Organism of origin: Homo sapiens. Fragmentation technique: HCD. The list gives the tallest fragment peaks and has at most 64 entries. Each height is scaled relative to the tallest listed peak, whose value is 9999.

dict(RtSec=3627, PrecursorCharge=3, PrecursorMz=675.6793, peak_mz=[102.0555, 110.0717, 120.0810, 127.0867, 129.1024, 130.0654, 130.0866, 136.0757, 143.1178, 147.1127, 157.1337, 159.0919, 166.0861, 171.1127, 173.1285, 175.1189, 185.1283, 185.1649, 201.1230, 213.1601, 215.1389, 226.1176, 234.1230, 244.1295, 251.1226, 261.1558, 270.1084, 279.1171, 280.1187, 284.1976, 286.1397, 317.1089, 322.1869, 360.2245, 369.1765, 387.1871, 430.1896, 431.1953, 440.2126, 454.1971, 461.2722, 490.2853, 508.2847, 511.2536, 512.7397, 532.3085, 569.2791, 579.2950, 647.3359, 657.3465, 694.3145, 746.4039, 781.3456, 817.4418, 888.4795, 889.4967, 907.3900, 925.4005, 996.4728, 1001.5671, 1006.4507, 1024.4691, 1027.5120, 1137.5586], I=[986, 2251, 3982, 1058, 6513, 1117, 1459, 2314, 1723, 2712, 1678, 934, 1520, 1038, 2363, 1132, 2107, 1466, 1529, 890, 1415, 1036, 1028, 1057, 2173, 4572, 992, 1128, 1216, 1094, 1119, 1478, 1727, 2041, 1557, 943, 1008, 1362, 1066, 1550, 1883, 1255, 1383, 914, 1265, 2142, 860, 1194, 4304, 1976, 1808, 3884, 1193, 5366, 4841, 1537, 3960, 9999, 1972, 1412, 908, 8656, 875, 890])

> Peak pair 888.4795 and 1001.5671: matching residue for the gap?
The two peaks differ by 113.0876; this matches leucine or isoleucine (L/I), residue mass 113.0841.

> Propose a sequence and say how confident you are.
#1 ALHGEADSSGVLAAVDATVNK - 0.99

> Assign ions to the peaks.
mz,ion
102.0555,imm(E)
110.0717,imm(H)
129.1024,y1-H2O
130.0866,y1-NH3
143.1178,int AV-CO
147.1127,y1
157.1337,a2
171.1127,int AV
173.1285,int TV-CO
185.1283,b2
185.1649,int VL-CO
201.1230,int TV
213.1601,int VL
244.1295,y2-NH3
261.1558,y2
284.1976,int VLA
286.1397,int AVD
322.1869,b3
360.2245,y3
387.1871,int VDAT
454.1971,b10-H2O^2
461.2722,y4
512.7397,b11^2
532.3085,y5
569.2791,b12^2
647.3359,y6
694.3145,b7
746.4039,y7
781.3456,b8
817.4418,y8
888.4795,y9
907.3900,b10-H2O
925.4005,b10
996.4728,a11
1001.5671,y10
1006.4507,b11-H2O
1024.4691,b11
1137.5586,b12

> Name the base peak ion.
The ion b10 accounts for m/z 925.4005: the first 10 residues (ALHGEADSSG), charge 1+.